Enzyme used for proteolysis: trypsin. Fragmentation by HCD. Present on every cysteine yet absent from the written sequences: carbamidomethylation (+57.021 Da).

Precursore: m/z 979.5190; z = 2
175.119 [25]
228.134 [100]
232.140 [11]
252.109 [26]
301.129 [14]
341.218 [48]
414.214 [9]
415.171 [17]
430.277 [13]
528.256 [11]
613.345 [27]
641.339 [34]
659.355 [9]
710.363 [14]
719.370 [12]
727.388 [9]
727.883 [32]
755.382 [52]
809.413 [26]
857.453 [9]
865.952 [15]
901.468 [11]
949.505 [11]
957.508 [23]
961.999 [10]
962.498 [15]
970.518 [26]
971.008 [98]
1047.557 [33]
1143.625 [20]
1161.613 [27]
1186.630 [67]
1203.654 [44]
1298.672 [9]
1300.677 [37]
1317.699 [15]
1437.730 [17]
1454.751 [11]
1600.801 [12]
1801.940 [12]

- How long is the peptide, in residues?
  17 residues in total.

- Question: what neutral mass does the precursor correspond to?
  Take the m/z, subtract 1.00728, multiply what remains by 2, and you get 1957.023 Da.

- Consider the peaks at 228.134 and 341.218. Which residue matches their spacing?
  A residue mass of 113.084, that of leucine or isoleucine (L/I), matches the observed gap of 113.084.

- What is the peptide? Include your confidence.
  VQIYHNPTANSFRVVGR [0.99]

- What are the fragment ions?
  175.119 is y1 | 228.134 is b2 | 232.140 is y2 | 252.109 is int(HN) | 301.129 is int(YH) | 341.218 is b3 | 414.214 is int(IYH) | 415.171 is int(YHN) | 430.277 is y4 | 528.256 is int(IYHN) | 613.345 is a5 | 641.339 is b5 | 659.355 is y12^2+ | 719.370 is y13-NH3^2+ | 727.388 is a6 | 727.883 is y13^2+ | 755.382 is b6 | 809.413 is y14^2+ | 865.952 is y15^2+ | 970.518 is precursor-H2O^2+ | 971.008 is precursor-NH3^2+ | 1186.630 is y11-NH3 | 1203.654 is y11 | 1300.677 is y12-NH3 | 1317.699 is y12 | 1437.730 is y13-NH3 | 1454.751 is y13 | 1600.801 is y14-NH3

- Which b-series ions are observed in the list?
  b2, b3, b5 and b6.

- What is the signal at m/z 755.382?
  It is b6 at m/z 755.382: the first 6 residues (VQIYHN), charge 1+.

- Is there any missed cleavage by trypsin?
  1 in total, after R13.